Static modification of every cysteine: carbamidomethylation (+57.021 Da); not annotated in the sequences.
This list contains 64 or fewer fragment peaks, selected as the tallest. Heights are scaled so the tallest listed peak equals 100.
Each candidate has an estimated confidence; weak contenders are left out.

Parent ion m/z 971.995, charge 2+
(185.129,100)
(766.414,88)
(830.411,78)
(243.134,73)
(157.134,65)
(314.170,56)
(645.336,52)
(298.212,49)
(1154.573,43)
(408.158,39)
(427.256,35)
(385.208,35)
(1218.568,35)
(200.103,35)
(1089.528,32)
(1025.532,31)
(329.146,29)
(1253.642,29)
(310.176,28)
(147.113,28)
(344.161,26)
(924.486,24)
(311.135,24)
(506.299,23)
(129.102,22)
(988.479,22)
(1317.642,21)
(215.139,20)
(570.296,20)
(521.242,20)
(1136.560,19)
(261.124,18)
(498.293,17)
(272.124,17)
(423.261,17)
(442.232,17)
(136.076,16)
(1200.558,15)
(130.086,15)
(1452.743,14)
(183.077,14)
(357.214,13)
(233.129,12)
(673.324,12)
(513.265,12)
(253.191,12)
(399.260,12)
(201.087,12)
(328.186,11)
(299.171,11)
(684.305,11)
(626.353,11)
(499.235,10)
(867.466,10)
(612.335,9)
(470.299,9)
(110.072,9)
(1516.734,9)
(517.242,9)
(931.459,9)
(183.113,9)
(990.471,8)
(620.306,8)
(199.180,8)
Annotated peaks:
mz,ion
129.10,y1-H2O
130.09,y1-NH3
136.08,imm(Y)
147.11,y1
157.13,a2
185.13,b2
298.21,b3
299.17,internal AQV
310.18,y2
311.14,internal EAQ-H2O
314.17,internal IEA
329.15,internal EAQ
399.26,a4
408.16,internal PYM[Oxidation]
423.26,y3
427.26,b4
442.23,internal IEAQ
470.30,a5
498.29,b5
506.30,y4-CH4SO
521.24,internal PYM[Oxidation]L
570.30,y4
626.35,b6
684.31,internal PYM[Oxidation]LY
766.41,y6-CH4SO
830.41,y6
867.47,y7-CH4SO
924.49,y8-CH4SO
931.46,y7
988.48,y8
1025.53,y9-CH4SO
1089.53,y9
1154.57,y10-CH4SO
1200.56,y10-H2O
1218.57,y10
1253.64,y11-CH4SO
1317.64,y11
1452.74,y13-CH4SO
1516.73,y13
Peptide: AIIEAQVETGTPYM[Oxidation]LYK, 0.99
Modified residues: oxidation on M14
Elemental formula: C88H139N19O28S
Calculated monoisotopic mass: 1941.9758 Da
Matched intensity: 71%

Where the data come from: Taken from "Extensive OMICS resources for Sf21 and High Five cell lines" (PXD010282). Species listed for the study: Spodoptera frugiperda and Trichoplusia ni. Recorded for this sample: strain: Sf21; material: cells; extract: tryptic peptides, high pH reversed-phase prefractionated; method: MaxQuant Andromeda peak list, HCD FTMS. The digestion used trypsin. Fragment m/z values are singly charged equivalents where a charge could be assigned, and as recorded otherwise.